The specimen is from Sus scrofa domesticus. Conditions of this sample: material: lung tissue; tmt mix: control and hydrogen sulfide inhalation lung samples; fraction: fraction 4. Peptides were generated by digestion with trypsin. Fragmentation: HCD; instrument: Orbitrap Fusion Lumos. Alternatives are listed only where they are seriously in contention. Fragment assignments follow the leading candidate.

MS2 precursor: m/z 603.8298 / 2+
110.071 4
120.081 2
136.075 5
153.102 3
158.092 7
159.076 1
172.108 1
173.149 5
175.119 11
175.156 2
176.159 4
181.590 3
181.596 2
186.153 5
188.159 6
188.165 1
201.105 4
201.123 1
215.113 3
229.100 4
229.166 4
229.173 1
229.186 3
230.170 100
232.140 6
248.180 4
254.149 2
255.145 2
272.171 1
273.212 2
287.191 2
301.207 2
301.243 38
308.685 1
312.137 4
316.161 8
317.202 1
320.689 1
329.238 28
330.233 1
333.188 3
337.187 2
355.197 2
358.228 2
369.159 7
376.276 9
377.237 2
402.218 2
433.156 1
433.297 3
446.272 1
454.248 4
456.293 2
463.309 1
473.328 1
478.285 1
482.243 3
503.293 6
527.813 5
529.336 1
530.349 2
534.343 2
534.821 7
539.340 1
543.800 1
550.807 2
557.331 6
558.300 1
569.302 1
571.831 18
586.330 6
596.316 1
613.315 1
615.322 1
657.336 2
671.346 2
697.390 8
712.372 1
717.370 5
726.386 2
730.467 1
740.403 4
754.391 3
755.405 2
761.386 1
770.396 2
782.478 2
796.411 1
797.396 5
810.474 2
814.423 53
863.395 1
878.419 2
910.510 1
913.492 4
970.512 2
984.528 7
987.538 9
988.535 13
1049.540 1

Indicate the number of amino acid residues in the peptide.
Length: 9 residues.

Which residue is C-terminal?
R = arginine.

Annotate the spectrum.
175.119: y1
232.140: y2
333.188: y3
446.272: y4
503.293: y5
878.419: y8
329.238: b1
557.331: b3
761.386: b5
158.092: y1-NH3
215.113: y2-NH3
316.161: y3-NH3
586.330: y6-CH4SO
717.370: y7-CH4SO
814.423: y8-CH4SO
697.390: b5-CH4SO
810.474: b6-CH4SO
301.243: a1
529.336: a3
571.831: precursor-CH4SO++
433.156: PMM[+15.9949]G internal
230.170: whole tag

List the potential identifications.
1) [+229.1629]-VPMM[+15.9949]GITGR (prob. 0.95)

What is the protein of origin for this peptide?
Serpin domain-containing protein (A0A8D0PGG6), residues 284 to 292; the same sequence is also encoded elsewhere (other genes: 12).

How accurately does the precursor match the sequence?
Theory gives m/z 603.8304; the error is then -1.1 ppm.

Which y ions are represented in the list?
y1, y2, y3, y4, y5 and y8.

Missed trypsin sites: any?
No.